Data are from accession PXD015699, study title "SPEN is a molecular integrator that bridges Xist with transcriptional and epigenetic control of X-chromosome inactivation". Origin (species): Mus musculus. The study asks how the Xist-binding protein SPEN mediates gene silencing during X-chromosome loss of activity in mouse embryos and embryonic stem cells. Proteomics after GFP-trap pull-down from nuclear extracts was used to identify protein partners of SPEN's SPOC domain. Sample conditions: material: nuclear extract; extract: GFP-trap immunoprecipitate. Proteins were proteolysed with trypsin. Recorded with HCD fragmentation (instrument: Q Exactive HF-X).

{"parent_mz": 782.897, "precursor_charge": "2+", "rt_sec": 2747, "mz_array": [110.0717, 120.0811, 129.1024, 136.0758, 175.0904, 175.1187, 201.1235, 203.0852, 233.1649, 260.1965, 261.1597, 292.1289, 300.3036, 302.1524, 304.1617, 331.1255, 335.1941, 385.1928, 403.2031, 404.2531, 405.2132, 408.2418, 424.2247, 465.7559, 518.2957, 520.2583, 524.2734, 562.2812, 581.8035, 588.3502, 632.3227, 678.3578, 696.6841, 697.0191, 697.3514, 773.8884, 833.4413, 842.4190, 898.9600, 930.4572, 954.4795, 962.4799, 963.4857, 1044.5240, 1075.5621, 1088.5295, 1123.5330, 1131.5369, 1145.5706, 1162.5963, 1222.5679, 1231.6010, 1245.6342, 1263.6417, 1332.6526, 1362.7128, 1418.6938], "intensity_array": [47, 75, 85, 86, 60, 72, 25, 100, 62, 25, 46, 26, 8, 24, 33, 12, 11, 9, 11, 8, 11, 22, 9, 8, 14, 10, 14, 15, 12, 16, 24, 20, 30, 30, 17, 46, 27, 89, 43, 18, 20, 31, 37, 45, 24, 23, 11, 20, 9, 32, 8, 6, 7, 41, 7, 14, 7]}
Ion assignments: [(404.2531, "y3 +KEK"), (518.2957, "y4 +N"), (833.4413, "y7 +DSL"), (962.4799, "y8 +E"), (1075.5621, "y9 +L"), (1162.5963, "y10 +S"), (581.8035, "y10(2+)"), (1263.6417, "y11 +T"), (632.3227, "y11(2+)"), (1362.7128, "y12 +V"), (203.0852, "b2 +AM"), (302.1524, "b3 +V"), (403.2031, "b4 +T"), (1418.6938, "b13"), (129.1024, "y1-H2O"), (1145.5706, "y10-NH3"), (1245.6342, "y11-H2O"), (385.1928, "b4-H2O"), (175.0904, "a2"), (773.8884, "prec-H2O(2+)"), (963.4857, "y8 M+1")]
Matches:
1. AMVTSLEDSLNKEK | 99%
PTMs: none
Theoretical neutral mass: 1563.7814 Da
Intensity explained: 38%
Bonds covered: 9 of 13
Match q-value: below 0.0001
Source protein: Nucleoprotein TPR (Tpr, F6ZDS4)
Residues whose order the peaks leave open: A1-M2, D8-L10, K12-E13